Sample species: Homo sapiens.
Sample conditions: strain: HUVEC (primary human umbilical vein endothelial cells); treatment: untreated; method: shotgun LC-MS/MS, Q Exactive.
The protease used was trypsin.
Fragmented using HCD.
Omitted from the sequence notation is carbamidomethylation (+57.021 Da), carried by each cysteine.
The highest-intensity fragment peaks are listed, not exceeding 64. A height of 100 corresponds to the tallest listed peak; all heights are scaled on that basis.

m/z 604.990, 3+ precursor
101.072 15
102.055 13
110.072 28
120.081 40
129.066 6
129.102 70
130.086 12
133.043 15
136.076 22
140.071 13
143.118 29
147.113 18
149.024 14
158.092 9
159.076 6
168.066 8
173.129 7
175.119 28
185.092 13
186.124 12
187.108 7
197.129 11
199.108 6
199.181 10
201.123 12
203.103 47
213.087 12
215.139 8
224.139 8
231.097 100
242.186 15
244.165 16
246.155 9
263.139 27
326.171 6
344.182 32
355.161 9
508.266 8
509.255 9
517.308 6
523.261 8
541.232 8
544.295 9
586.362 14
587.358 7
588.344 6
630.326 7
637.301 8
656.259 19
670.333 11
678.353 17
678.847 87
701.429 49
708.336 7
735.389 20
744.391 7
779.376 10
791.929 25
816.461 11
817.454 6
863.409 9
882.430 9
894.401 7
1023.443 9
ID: TELLPGDRDN(+0.98)LAIQTR
Posterior probability: 90%
Explained intensity: 46%
Bonds covered: 10 of 15
Organism: Homo sapiens
Precursor neutral mass: 1811.948 Da
Residues the ladder does not order: T1-E2, G6-D7, R8-D9, I13-T15
Labelled peaks: 175.119 -> y1, 517.308 -> y4, 588.344 -> y5, 701.429 -> y6, 816.461 -> y7, 544.295 -> y9^2+, 630.326 -> y11^2+, 678.847 -> y12^2+, 735.389 -> y13^2+, 791.929 -> y14^2+, 231.097 -> b2, 344.182 -> b3, 158.092 -> y1-NH3, 670.333 -> y12-NH3^2+, 213.087 -> b2-H2O, 326.171 -> b3-H2O, 203.103 -> a2, 656.259 -> internal-PGDRDN(+0.98), 101.072 -> immonium Q, 102.055 -> immonium E